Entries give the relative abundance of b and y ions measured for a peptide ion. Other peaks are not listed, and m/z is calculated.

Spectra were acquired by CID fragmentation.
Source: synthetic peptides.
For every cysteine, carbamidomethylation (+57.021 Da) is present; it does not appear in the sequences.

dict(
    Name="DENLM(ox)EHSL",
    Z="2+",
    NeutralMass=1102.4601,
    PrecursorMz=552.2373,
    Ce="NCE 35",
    msms=[
    (219.13, 6, "y2"),
    (243.12, 3, "y4²⁺"),
    (245.08, 39, "b2"),
    (356.19, 18, "y3"),
    (359.12, 31, "b3"),
    (373.18, 3, "y6²⁺"),
    (430.20, 23, "y7²⁺"),
    (443.17, 6, "b7²⁺"),
    (472.20, 39, "b4"),
    (485.24, 39, "y4"),
    (486.69, 98, "b8²⁺"),
    (494.72, 27, "y8²⁺"),
    (619.24, 23, "b5"),
    (632.27, 81, "y5"),
    (745.35, 42, "y6"),
    (748.28, 6, "b6"),
    (859.40, 100, "y7"),
    (885.34, 10, "b7"),
    (972.37, 5, "b8")
]
)

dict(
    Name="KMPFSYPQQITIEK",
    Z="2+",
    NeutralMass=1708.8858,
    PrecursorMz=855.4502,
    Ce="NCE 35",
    msms=[
    (260.14, 1, "b2"),
    (276.16, 2, "y2"),
    (389.24, 3, "y3"),
    (478.77, 3, "y8²⁺"),
    (490.29, 10, "y4"),
    (504.26, 2, "b4"),
    (560.31, 1, "y9²⁺"),
    (591.30, 2, "b5"),
    (603.37, 4, "y5"),
    (661.33, 1, "b11²⁺"),
    (677.36, 2, "y11²⁺"),
    (717.88, 4, "b12²⁺"),
    (725.88, 100, "y12²⁺"),
    (731.43, 3, "y6"),
    (754.36, 13, "b6"),
    (782.40, 6, "b13²⁺"),
    (791.40, 51, "y13²⁺"),
    (956.54, 66, "y8"),
    (979.47, 2, "b8"),
    (1107.53, 2, "b9"),
    (1119.60, 17, "y9"),
    (1206.64, 24, "y10"),
    (1220.61, 7, "b10"),
    (1321.66, 3, "b11"),
    (1353.70, 5, "y11"),
    (1434.74, 7, "b12"),
    (1450.76, 33, "y12"),
    (1563.79, 3, "b13"),
    (1581.80, 2, "y13")
]
)

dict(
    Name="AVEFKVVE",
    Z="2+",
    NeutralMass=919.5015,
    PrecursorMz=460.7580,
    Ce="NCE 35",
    msms=[
    (148.06, 10, "y1"),
    (171.11, 29, "b2"),
    (247.13, 5, "y2"),
    (300.16, 7, "b3"),
    (375.71, 6, "y6²⁺"),
    (387.23, 3, "b7²⁺"),
    (425.24, 3, "y7²⁺"),
    (447.22, 3, "b4"),
    (474.29, 4, "y4"),
    (575.32, 1, "b5"),
    (621.36, 26, "y5"),
    (674.39, 6, "b6"),
    (750.40, 100, "y6"),
    (773.46, 28, "b7")
]
)

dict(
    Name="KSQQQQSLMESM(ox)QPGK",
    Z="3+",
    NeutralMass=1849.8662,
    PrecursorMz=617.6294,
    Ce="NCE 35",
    msms=[
    (204.13, 4, "y2"),
    (300.66, 2, "b5²⁺"),
    (301.19, 47, "y3"),
    (332.16, 4, "y6²⁺"),
    (344.19, 2, "b3"),
    (396.68, 4, "y7²⁺"),
    (408.20, 11, "b7²⁺"),
    (429.25, 16, "y4"),
    (462.20, 29, "y8²⁺"),
    (464.75, 22, "b8²⁺"),
    (472.25, 9, "b4"),
    (518.74, 11, "y9²⁺"),
    (530.27, 36, "b9²⁺"),
    (562.26, 7, "y10²⁺"),
    (576.28, 27, "y5"),
    (594.79, 58, "b10²⁺"),
    (600.31, 40, "b5"),
    (638.30, 16, "b11²⁺"),
    (663.31, 47, "y6"),
    (690.32, 7, "y12²⁺"),
    (711.82, 29, "b12²⁺"),
    (728.37, 9, "b6"),
    (754.35, 7, "y13²⁺"),
    (775.85, 100, "b13²⁺"),
    (792.36, 58, "y7"),
    (815.40, 13, "b7"),
    (818.38, 11, "y14²⁺"),
    (824.38, 11, "b14²⁺"),
    (852.89, 24, "b15²⁺"),
    (861.89, 4, "y15²⁺"),
    (923.40, 53, "y8"),
    (928.48, 29, "b8"),
    (1036.48, 4, "y9"),
    (1059.53, 7, "b9"),
    (1188.57, 2, "b10")
]
)